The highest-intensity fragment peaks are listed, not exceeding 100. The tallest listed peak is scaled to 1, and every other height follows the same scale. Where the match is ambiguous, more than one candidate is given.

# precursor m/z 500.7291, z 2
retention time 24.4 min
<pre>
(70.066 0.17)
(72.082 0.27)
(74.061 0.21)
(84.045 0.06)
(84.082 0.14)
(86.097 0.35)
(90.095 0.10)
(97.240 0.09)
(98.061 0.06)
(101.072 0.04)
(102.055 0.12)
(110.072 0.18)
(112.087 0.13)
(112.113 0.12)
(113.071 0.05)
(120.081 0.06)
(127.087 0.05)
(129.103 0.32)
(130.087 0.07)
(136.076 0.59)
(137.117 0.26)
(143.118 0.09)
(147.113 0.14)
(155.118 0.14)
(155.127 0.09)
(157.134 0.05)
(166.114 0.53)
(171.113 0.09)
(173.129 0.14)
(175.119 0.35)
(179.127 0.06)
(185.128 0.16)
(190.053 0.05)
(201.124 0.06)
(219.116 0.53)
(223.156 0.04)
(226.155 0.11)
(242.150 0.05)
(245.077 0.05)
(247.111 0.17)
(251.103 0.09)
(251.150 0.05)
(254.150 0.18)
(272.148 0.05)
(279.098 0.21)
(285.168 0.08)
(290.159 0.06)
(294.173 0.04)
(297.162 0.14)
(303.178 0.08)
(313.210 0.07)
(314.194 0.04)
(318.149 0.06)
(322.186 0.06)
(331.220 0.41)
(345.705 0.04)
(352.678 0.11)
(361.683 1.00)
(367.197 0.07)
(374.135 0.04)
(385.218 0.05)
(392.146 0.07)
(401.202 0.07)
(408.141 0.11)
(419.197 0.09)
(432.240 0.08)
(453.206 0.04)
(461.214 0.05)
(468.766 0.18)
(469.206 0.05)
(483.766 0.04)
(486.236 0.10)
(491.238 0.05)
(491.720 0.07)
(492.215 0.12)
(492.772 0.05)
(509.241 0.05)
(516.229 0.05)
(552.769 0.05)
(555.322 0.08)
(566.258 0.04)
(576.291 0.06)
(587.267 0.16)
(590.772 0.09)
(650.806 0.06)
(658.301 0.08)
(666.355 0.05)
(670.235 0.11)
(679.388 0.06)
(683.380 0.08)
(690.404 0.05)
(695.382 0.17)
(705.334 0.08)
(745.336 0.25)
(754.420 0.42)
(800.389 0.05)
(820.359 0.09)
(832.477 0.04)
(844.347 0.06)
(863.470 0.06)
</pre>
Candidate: YDEFDRR
Confidence: 0.90
Modified residues: none; Elemental formula: C43H61N13O15; Calculated mass: 999.4410 Da; Mass error: +2.6 ppm; Taxon: Drosophila melanogaster; Neutral mass: 999.444 Da; Residues the ladder does not order: F4-D5
Fragment matches: 84.045 is immonium E-H2O | 102.055 is immonium E | 112.087 is immonium R-NH3 | 120.081 is immonium F | 136.076 is immonium Y | 175.119 is y1+ | 251.103 is a2+ | 279.098 is b2+ | 297.162 is y4++ | 313.210 is y2-H2O+ | 314.194 is y2-NH3+ | 331.220 is y2+ | 352.678 is y5-H2O++ | 361.683 is y5++ | 374.135 is int. DEF-H2O | 392.146 is int. DEF | 408.141 is b3+ | 419.197 is y6++ | 491.720 is precursor-H2O++ | 492.215 is precursor-NH3++ | 576.291 is y4-NH3+ | 670.235 is b5+ | 705.334 is y5-NH3+ | 820.359 is y6-NH3+

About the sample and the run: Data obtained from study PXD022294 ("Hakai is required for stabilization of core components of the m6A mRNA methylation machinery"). The biological source of the sample is Drosophila melanogaster. Proteins were digested with trypsin. Spectra were recorded on Q Exactive Plus using HCD fragmentation.